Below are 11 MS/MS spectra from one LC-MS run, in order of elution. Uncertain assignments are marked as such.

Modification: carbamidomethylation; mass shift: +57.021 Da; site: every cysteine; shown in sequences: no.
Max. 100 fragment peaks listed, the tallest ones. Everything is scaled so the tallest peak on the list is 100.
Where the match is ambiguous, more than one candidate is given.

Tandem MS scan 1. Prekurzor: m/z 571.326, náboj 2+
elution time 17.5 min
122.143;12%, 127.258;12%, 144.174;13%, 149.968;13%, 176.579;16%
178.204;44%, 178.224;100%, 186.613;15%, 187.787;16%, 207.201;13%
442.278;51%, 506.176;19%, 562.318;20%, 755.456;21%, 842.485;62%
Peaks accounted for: y4 at 442.278 | y7 at 755.456 | y8 at 842.485 | prec-H2O^2 at 562.318
Peptide call: GK[+114.0429]SGQKPGLR
P(correct): 0.90
Protein's organism: Homo sapiens; Residues whose order the peaks leave open: G1-K2, G4-K6, P7-R10

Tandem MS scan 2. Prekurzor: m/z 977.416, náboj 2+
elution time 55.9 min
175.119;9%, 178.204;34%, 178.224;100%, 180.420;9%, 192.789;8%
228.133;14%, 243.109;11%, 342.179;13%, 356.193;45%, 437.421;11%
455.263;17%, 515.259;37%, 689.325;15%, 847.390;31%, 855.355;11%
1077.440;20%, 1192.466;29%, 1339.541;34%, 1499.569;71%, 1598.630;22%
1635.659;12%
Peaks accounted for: y1 at 175.119 | y4 at 515.259 | y6 at 689.325 | y8 at 847.390 | y10 at 1077.440 | y11 at 1192.466 | y12 at 1339.541 | y13 at 1499.569 | y14 at 1598.630 | b2 at 228.133 | b3 at 356.193 | b4 at 455.263 | y15-NH3^2 at 855.355 | internal-NQ at 243.109 | internal-NQV at 342.179
Peptide call: LNQVCFDDDGTSSPQDR
P(correct): 0.99
Protein's organism: Homo sapiens; Residues whose order the peaks leave open: L1-N2, G10-T11, P14-D16

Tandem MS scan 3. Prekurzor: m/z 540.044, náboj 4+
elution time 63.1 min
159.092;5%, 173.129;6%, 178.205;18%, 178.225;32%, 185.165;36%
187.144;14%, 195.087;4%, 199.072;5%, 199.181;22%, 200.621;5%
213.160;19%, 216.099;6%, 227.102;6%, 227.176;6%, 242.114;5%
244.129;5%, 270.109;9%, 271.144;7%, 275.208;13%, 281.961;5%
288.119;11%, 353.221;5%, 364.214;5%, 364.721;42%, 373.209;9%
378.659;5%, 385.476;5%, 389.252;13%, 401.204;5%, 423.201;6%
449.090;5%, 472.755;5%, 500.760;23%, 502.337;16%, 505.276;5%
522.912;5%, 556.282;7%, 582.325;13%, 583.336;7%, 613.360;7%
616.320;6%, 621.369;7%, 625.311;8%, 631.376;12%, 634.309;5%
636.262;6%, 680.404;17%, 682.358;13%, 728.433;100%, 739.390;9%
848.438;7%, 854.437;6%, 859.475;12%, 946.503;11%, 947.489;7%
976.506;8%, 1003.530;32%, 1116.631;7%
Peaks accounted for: y3 at 373.209 | y6 at 680.404 | y11^2 at 621.369 | b12^2 at 739.390
Peptide call: SK[+114.0429]LEESQPTHLIPPLPEK
P(correct): 0.60

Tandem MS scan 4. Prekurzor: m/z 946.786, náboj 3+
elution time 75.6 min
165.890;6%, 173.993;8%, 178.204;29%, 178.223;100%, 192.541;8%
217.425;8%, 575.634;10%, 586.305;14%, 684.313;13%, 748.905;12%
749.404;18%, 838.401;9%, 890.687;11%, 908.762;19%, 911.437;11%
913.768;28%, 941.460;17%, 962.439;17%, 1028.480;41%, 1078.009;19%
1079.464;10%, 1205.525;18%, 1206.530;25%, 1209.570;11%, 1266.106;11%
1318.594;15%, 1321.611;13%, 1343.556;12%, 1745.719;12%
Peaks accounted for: y4 at 586.305 | y7 at 962.439 | y9 at 1205.525 | y10 at 1318.594 | y13^2 at 911.437 | y15^2 at 1028.480 | y16^2 at 1078.009 | y20^2 at 1321.611 | y21^3 at 913.768 | b6 at 684.313 | y9 isotope at 1206.530
Peptide call: VPNCNVVPHFNK[+114.0429]IQDFNDTFYR
P(correct): 0.90
Protein's organism: Homo sapiens; Residues whose order the peaks leave open: N3-V6, P8-H9, F10-K12, Q14-D15, F16-D18, T19-R22

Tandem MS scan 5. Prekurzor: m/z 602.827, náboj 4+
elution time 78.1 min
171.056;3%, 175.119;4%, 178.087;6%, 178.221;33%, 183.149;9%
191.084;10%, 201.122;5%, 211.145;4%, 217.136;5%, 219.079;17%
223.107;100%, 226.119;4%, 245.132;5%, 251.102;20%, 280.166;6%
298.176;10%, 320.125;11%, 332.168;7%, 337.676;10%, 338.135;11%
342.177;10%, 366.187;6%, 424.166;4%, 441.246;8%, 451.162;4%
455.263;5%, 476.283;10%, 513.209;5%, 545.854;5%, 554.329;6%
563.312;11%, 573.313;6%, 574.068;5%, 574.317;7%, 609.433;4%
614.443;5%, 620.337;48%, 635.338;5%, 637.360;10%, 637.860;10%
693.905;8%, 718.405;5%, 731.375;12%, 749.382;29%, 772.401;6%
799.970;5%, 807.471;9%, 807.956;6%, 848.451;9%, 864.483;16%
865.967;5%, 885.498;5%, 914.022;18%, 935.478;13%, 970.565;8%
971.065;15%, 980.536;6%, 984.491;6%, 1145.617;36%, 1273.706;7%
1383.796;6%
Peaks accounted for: y3 at 476.283 | y4 at 563.312 | y5 at 620.337 | y6 at 749.382 | y7 at 848.451 | y8 at 935.478 | y10 at 1145.617 | y10^2 at 573.313 | y11 at 1273.706 | y11^2 at 637.360 | y12^2 at 693.905 | y14^2 at 807.471 | y15^2 at 864.483 | y16^2 at 914.022 | y17^2 at 970.565 | b2 at 251.102 | b3 at 338.135 | y6-H2O at 731.375 | y6-H2O^2 at 366.187 | b3-H2O at 320.125 | b4-H2O at 451.162 | a2 at 223.107 | internal-PI-CO at 183.149 | internal-SM-CO at 191.084 | internal-IS at 201.122 | internal-PI at 211.145 | internal-MI-CO at 217.136 | internal-SM at 219.079 | internal-MI at 245.132 | internal-PIS-H2O at 280.166 | internal-PIS at 298.176 | internal-NNL at 342.177 | internal-IVNN at 441.246 | internal-NNLL at 455.263 | y11^2 isotope at 637.860 | y17^2 isotope at 971.065
Peptide call: SYSMIVNNLLKPISVEGSSK[+114.0429]K
P(correct): 0.99
Protein's organism: Homo sapiens; Residues whose order the peaks leave open: S1-Y2, N8-L9, P12-I13, S19-K21

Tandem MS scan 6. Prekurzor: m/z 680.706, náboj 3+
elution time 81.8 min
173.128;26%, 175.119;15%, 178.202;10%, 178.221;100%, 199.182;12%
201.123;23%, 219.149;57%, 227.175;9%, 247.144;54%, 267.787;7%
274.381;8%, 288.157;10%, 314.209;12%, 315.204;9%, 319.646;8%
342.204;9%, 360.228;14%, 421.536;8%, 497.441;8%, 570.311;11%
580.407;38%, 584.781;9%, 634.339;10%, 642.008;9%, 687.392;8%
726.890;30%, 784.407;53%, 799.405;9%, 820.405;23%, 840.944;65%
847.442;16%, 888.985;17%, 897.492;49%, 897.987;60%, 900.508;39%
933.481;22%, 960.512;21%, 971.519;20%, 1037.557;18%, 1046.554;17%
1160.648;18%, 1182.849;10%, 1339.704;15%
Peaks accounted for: y1 at 175.119 | y8 at 900.508 | y9 at 1037.557 | y12 at 1339.704 | y13^2 at 726.890 | y14^2 at 784.407 | y15^2 at 840.944 | y16^2 at 897.492 | b2 at 247.144 | b3 at 360.228 | b17^2 at 933.481 | y16-NH3^2 at 888.985 | a2 at 219.149 | internal-LI-CO at 199.182 | internal-LI at 227.175 | internal-LID at 342.204 | y16^2 isotope at 897.987
Peptide call: VFLIDLNSTHGTFLGHIR
P(correct): 0.90
Protein's organism: Homo sapiens; Residues whose order the peaks leave open: V1-F2, N7-T9, G11-I17

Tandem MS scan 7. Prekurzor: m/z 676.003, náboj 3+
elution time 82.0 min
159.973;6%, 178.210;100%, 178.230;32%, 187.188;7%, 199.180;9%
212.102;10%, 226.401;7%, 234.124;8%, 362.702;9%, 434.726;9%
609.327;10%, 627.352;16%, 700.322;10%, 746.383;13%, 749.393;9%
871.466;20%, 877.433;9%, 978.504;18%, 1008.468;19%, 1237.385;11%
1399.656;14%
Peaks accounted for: y5 at 609.327 | y6 at 746.383 | y7 at 877.433 | y8 at 1008.468 | y11 at 1399.656 | y11^2 at 700.322 | b6 at 627.352 | b7^2 at 362.702 | b8 at 871.466
Peptide call: KAQDALPFFMMHLGYEK
P(correct): 0.90
Protein's organism: Homo sapiens; Residues whose order the peaks leave open: K1-L6, L13-K17

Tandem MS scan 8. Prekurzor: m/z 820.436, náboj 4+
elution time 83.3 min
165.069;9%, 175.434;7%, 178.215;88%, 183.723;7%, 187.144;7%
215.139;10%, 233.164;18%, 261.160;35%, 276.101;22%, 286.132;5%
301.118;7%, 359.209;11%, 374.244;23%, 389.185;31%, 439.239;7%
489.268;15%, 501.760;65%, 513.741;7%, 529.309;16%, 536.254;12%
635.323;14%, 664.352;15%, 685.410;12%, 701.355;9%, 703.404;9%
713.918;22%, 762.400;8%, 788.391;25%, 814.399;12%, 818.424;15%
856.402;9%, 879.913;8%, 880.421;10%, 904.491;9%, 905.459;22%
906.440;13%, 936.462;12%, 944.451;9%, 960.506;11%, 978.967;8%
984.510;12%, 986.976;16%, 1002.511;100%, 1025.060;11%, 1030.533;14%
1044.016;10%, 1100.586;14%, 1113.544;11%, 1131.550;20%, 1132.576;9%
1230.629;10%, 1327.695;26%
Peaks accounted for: y4 at 489.268 | y6 at 703.404 | y7 at 818.424 | y8 at 905.459 | y9 at 1002.511 | y9^2 at 501.760 | y10 at 1131.550 | y11 at 1230.629 | b8^2 at 439.239 | b18^2 at 1025.060 | y9-H2O at 984.510 | y10-H2O at 1113.544 | b9-H2O at 960.506 | internal-M[+15.9949]QI at 389.185 | internal-M[+15.9949]QIF at 536.254
Peptide call: GGM[+15.9949]QIFVKTLTGK[+114.0429]TITLEVEPSDTIENVK
P(correct): 0.65
Could also be: GGM[+15.9949]QIFVK[+114.0429]TLTGKTITLEVEPSDTIENVK - 0.20

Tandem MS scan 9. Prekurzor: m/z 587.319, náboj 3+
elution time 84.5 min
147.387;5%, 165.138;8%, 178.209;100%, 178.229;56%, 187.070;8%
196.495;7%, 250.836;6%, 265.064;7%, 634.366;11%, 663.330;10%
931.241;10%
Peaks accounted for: y6 at 634.366 | b2 at 187.070
Peptide call: GEVIK[+114.0429]AWDIAIATMK
P(correct): 0.55

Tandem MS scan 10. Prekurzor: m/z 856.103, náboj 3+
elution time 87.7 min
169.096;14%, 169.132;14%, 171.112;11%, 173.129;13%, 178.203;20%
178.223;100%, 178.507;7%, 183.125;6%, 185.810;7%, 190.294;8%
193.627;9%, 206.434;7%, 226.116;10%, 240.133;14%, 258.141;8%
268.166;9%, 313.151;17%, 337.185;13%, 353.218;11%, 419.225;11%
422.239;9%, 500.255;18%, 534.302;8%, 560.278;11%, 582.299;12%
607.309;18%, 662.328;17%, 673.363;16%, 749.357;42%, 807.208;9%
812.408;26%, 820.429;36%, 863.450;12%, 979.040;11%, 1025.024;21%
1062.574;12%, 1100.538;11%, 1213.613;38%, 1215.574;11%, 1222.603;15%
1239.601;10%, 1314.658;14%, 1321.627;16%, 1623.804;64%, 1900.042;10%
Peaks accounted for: y4 at 560.278 | y5 at 673.363 | y5^2 at 337.185 | y6 at 820.429 | y7 at 1062.574 | y12 at 1623.804 | y12^2 at 812.408 | y16^2 at 1025.024 | b2 at 169.096 | b3 at 268.166 | b5-H2O at 500.255 | b12-NH3 at 1239.601 | internal-PNT at 313.151
Peptide call: APVSYPNTLPESFTK[+114.0429]FLQEQR
P(correct): 0.90
Protein's organism: Homo sapiens; Residues whose order the peaks leave open: A1-P2, S4-Y5, P6-L9, P10-T14, Q18-R21

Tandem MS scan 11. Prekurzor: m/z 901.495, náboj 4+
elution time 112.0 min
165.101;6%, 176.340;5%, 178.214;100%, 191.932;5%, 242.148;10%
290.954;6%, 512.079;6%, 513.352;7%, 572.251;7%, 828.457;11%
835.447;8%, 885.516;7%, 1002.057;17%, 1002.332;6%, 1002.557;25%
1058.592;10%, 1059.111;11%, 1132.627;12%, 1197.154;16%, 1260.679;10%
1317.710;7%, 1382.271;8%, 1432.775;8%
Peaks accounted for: y4 at 513.352 | y14^2 at 828.457 | y17^2 at 1002.057 | y18^2 at 1058.592 | y21^2 at 1260.679 | b2 at 242.148 | y17^2 isotope at 1002.557
Peptide call: LQSVQALTEIQEFISFISK[+114.0429]QGNLSSQVPLKR
P(correct): 0.55

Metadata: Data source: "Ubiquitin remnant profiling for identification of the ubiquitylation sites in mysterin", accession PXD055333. organism=Homo sapiens. The sample: strain: HEK293T; material: cells; genotype: mysterin RING finger and ATPase mutant (H4014N/K2426A/K2775A) overexpression; extract: K-ε-GG ubiquitin remnant peptide enrichment. Protease used: trypsin. Instrument: Orbitrap Fusion Lumos (fragmentation by HCD).